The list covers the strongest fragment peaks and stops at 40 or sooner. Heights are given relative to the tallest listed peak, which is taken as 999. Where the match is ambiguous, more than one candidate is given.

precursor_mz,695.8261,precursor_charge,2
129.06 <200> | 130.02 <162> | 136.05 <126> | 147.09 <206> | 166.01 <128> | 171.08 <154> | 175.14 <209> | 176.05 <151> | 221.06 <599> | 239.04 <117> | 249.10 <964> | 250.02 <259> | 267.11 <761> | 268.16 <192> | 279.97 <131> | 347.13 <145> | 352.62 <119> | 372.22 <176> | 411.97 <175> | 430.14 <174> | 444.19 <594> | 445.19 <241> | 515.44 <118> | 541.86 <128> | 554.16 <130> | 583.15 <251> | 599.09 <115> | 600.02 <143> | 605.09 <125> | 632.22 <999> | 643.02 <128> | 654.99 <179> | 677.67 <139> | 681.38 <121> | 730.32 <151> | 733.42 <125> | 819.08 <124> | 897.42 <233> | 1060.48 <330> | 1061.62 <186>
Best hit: EHYGNAM[+15.9949]QPSIK, probability 0.99
Molecular formula: C59H91N17O20S; Backbone bonds with an ion: 5 of 11; Protein's organism: Mus musculus; Measured neutral mass: 1389.638 Da; Stretches of unproven order: E1-H2, G4-Q8, S10-I11
Assignments: [(147.09, "y1"), (347.13, "y3"), (444.19, "y4"), (267.11, "b2"), (430.14, "b3"), (129.06, "y1-H2O"), (249.10, "b2-H2O"), (583.15, "b5-H2O"), (239.04, "a2"), (136.05, "Y immonium"), (445.19, "y4 iso1")]

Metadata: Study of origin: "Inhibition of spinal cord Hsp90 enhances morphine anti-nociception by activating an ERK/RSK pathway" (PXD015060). The sample was obtained from Mus musculus. Spinal cord lysates (100 µg) separated by 10% SDS-PAGE, Coomassie stained, each lane cut into six slices, in-gel trypsin digestion, C18 desalting; LC-MS/MS on Orbitrap Fusion Lumos. Conditions of this sample: material: spinal cord lysate; extract: SDS-PAGE gel slice, in-gel trypsin digest. Recorded on Orbitrap Fusion Lumos. Fragment tolerance: 0.5 m/z.